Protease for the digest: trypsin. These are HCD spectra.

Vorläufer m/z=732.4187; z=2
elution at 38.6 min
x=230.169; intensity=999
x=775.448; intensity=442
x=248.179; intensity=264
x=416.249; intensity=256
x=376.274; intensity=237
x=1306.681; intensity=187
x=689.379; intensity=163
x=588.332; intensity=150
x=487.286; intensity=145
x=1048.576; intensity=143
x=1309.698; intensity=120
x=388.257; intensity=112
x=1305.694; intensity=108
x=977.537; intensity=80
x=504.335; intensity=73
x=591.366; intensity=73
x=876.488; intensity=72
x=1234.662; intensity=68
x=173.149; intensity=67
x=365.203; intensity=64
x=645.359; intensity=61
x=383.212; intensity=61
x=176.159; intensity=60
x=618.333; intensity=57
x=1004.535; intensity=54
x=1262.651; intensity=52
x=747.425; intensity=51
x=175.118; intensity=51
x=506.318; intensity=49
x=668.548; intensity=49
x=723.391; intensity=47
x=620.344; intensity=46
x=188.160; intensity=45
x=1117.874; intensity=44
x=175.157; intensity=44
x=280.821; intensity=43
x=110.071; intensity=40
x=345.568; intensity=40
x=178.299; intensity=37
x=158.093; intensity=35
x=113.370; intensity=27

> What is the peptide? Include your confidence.
1) (+229.16)-WATTPSSQK(+229.16)	very strong

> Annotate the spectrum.
tag ion 230.169
y1 376.274
a1 388.257
b1 416.249
b2 487.286
y2 504.335
b3 588.332
y3 591.366
b4 689.379
y5 775.448
y6 876.488
y7 977.537
y8 1048.576